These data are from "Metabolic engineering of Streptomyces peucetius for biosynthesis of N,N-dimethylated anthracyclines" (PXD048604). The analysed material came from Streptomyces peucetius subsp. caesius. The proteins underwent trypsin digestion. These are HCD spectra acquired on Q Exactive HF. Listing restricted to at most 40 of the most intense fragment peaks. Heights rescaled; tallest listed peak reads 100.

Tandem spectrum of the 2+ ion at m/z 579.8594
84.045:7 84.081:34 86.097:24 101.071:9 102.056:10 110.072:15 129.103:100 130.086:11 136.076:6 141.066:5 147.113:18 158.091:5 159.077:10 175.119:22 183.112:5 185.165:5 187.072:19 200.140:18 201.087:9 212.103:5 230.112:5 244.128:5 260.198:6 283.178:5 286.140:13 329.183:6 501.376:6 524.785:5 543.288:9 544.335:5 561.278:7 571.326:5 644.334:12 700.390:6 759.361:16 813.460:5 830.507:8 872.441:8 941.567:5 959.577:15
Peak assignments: imm. E-H2O (84.045) | imm. K-NH3 (84.081) | imm. L/I (86.097) | imm. E (102.056) | y1-H2O (129.103) | y1-NH3 (130.086) | y1 (147.113) | b2-NH3 (183.112) | b2 (200.140) | y2 (260.198) | b3 (329.183) | y4 (501.376) | y9^2+ (544.335) | y8-H2O (941.567) | y8 (959.577)
Hits: {"AKETIDKLIK": 0.99}
Monoisotopic mass: 1157.7020 Da; Share of listed intensity explained: 55%; Cleavages seen: 6 of 9; Protein's organism: Streptomyces peucetius; Order taken from the database: T4-D6, K7-L8